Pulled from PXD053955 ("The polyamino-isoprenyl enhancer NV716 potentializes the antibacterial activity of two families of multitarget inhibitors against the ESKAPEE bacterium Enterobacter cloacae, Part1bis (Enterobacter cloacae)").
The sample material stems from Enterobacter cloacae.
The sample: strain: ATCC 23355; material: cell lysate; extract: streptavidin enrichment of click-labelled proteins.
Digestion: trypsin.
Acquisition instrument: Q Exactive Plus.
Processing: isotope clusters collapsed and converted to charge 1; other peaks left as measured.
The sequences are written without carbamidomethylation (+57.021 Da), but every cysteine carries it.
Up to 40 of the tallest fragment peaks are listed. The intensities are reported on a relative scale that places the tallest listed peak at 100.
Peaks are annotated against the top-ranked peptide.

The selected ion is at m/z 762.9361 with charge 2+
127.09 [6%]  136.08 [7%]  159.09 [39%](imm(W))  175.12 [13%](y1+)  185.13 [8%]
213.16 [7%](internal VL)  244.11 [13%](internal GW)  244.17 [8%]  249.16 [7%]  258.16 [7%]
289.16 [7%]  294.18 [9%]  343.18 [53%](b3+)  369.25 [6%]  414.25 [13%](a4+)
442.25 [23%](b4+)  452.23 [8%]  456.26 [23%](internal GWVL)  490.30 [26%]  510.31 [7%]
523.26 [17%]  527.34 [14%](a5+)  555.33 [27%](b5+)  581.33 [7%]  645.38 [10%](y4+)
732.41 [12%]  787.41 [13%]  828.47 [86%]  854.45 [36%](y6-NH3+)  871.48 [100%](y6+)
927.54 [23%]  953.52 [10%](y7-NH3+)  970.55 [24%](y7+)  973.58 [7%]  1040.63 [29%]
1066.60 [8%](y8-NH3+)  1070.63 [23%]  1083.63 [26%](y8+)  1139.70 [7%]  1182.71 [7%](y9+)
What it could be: {"VGWVLVPEWLK[+43.0058]R": "90%"}
Modifications: carbamylation on K11
Elemental formula: C74H113N19O16
Backbone bonds with an ion: 6 of 11
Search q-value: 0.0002
Measured neutral mass: 1523.858 Da